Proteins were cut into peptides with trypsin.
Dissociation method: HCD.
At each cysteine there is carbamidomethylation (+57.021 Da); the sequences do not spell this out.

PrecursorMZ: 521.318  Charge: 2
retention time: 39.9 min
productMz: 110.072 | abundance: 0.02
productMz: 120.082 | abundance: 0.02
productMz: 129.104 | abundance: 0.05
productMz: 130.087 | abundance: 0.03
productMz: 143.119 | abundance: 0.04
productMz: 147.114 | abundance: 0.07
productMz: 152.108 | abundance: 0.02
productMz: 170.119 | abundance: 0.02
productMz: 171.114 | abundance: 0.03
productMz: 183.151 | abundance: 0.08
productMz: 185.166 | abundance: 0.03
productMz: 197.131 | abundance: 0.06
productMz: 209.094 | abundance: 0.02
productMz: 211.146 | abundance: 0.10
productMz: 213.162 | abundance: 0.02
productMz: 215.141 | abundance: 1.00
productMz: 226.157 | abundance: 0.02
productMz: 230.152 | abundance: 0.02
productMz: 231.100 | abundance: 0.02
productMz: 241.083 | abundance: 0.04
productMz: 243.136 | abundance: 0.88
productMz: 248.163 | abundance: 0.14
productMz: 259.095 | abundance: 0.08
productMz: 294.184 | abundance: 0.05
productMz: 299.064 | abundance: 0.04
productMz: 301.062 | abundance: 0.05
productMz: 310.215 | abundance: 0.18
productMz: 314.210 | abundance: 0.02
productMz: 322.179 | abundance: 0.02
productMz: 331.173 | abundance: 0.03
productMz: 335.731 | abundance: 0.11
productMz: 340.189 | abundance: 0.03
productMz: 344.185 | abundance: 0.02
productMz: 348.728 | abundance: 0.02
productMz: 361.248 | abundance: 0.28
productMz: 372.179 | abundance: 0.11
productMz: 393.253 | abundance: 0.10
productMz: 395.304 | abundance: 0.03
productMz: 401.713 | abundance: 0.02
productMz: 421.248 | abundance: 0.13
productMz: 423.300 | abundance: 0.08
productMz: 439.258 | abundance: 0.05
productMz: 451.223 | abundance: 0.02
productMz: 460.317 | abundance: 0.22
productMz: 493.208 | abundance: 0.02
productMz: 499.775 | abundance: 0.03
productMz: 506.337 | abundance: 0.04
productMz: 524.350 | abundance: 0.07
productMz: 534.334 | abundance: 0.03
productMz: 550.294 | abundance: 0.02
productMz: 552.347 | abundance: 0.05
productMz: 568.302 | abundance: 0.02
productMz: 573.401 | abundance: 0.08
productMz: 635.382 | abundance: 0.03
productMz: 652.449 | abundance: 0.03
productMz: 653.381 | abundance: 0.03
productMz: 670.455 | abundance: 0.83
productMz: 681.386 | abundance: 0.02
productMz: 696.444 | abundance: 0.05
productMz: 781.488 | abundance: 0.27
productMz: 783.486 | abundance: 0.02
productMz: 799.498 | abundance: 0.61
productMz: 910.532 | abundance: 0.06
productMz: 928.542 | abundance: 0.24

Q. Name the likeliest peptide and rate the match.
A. LQ[Deamidated]EPIVLTK (99%)

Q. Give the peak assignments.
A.
mz,ion
215.141,a2
243.136,b2
670.455,y6
799.498,y7
361.248,y3
781.488,y7-18
928.542,y8
460.317,y4
310.215,internal-PIV
248.163,y2
372.179,b3
335.731,y6(2+)
211.146,internal-PI
259.095,internal-Q[Deamidated]E
423.300,internal-PIVL
573.401,y5
183.151,internal-PI-28
524.350,internal-PIVLT
147.114,y1
910.532,y8-18
129.104,y1-18
439.258,internal-EPIV
241.083,internal-Q[Deamidated]E-18
652.449,y6-18
130.087,y1-17
185.166,internal-IV-28
340.189,internal-EPI
322.179,internal-EPI-18
681.386,b6
231.100,internal-Q[Deamidated]E-28
451.223,b4-18
230.152,y2-18
344.185,a3
213.162,internal-IV
314.210,internal-VLT